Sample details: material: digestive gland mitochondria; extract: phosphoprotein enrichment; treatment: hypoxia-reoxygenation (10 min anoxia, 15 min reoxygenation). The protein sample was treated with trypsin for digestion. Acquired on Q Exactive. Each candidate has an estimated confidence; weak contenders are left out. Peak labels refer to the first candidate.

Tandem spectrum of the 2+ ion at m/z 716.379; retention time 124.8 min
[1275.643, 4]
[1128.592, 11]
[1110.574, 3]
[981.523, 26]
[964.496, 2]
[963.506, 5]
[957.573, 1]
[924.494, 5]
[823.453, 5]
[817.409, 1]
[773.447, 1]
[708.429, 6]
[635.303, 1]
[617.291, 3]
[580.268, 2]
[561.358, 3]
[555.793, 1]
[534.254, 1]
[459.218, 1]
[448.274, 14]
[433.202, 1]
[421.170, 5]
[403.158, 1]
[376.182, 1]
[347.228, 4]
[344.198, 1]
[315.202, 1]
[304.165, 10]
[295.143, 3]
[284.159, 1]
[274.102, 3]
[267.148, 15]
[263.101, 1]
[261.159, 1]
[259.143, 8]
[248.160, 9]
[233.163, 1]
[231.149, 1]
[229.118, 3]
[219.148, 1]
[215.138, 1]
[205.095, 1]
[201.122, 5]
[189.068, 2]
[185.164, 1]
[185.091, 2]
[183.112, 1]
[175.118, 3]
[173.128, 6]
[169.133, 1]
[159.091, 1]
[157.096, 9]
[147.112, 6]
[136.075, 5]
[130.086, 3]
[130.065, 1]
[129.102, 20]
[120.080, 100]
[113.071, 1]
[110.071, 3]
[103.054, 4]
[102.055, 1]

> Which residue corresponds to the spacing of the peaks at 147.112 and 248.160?
That is a gap of 101.048, so it matches threonine (T) (residue mass 101.048).

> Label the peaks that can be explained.
120.080 (imm(F)) | 129.102 (a2) | 130.086 (y1-NH3) | 147.112 (y1) | 157.096 (b2) | 173.128 (internal TV-CO) | 183.112 (internal TV-H2O) | 201.122 (internal TV) | 205.095 (internal FG) | 215.138 (internal IT) | 233.163 (internal FI-CO) | 248.160 (y2) | 261.159 (internal FI) | 263.101 (internal DF) | 267.148 (internal FF-CO) | 274.102 (internal GTD) | 295.143 (internal FF) | 304.165 (b3) | 347.228 (y3) | 376.182 (internal DFI) | 421.170 (internal FGTD) | 448.274 (y4) | 555.793 (y10-H2O++) | 561.358 (y5) | 708.429 (y6) | 823.453 (y7) | 924.494 (y8) | 963.506 (y9-H2O) | 964.496 (y9-NH3) | 981.523 (y9) | 1110.574 (y10-H2O) | 1128.592 (y10)

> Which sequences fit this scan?
GVFFGTDFITVTK (confidence 99%)

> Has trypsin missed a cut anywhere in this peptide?
No missed cleavages.